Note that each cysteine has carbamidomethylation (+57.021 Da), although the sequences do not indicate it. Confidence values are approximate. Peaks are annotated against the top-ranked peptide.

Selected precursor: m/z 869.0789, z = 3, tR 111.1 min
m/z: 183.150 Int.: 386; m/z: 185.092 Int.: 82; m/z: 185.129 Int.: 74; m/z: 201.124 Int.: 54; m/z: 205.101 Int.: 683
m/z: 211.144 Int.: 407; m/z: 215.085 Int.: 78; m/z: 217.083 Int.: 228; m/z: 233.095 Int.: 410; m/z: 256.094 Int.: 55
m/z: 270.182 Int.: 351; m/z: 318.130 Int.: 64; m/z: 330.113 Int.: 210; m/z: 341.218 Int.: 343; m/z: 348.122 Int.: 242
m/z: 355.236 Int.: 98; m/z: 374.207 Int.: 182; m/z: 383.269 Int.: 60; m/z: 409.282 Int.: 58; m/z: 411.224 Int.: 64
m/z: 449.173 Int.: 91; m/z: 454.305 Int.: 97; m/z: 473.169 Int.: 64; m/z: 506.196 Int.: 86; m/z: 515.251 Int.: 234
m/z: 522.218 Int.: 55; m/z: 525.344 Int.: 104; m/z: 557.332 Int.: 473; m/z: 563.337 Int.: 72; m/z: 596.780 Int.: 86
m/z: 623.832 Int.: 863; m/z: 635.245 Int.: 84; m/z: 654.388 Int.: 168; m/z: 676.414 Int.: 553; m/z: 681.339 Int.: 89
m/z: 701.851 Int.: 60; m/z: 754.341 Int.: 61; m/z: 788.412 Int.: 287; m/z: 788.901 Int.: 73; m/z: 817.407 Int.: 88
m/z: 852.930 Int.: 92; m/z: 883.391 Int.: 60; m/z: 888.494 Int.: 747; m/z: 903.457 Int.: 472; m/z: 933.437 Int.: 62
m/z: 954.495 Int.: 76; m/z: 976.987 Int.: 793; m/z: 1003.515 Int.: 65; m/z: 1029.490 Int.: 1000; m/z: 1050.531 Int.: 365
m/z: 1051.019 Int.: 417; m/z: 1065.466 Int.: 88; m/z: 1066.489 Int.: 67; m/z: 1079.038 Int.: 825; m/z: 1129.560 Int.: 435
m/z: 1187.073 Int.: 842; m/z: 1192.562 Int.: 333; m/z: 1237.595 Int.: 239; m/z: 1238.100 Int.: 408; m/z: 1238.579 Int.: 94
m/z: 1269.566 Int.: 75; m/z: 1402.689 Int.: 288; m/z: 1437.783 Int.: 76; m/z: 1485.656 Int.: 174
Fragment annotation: {"y5": 563.337, "y6": 676.414, "y8": 888.494, "y9": 1003.515, "y11^2+": 623.832, "y12^2+": 681.339, "y14^2+": 788.412, "y15^2+": 852.930, "y16^2+": 903.457, "y17^2+": 976.987, "y18^2+": 1050.531, "y19^2+": 1079.038, "y20^2+": 1129.560, "y21^2+": 1187.073, "y22^2+": 1237.595, "b2": 233.095, "b3": 348.122, "b4": 449.173, "b5": 506.196, "b2-H2O": 215.085, "b3-H2O": 330.113, "b6-H2O": 635.245, "a2": 205.101, "int AI": 185.129, "int TD": 217.083, "int TDT": 318.130, "y22^2+ 13C": 1238.100}
Sequence: MTDTGFFTETLDSRDPDIFGAIR (99%)
Modified residues: none
Calculated mass: 2604.2166 Da
Error: -0.7 ppm
Intensity explained: 59%
Backbone bonds with an ion: 15 of 22
From protein: Serine hydroxymethyltransferase (glyA, A1B0I7)
Species: Paracoccus denitrificans
Precursor neutral mass: 2604.215 Da
Residues whose order the peaks leave open: T10-L11, S13-R14, P16-D17, F19-R23

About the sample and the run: Sample species: Paracoccus denitrificans PD1222. The study asks how marine Proteobacteria assimilate glyoxylate derived from glycolate, and proposes the β-hydroxyaspartate cycle. The proteome of Paracoccus denitrificans grown on glycolate was compared with growth on succinate, with four replicate cultures per carbon source. Recorded for this sample: strain: PD1222; material: cells; time: mid-exponential phase; extract: SDS lysate, tryptic peptides (SP3). Digestion: trypsin. The measurements were made on Q Exactive.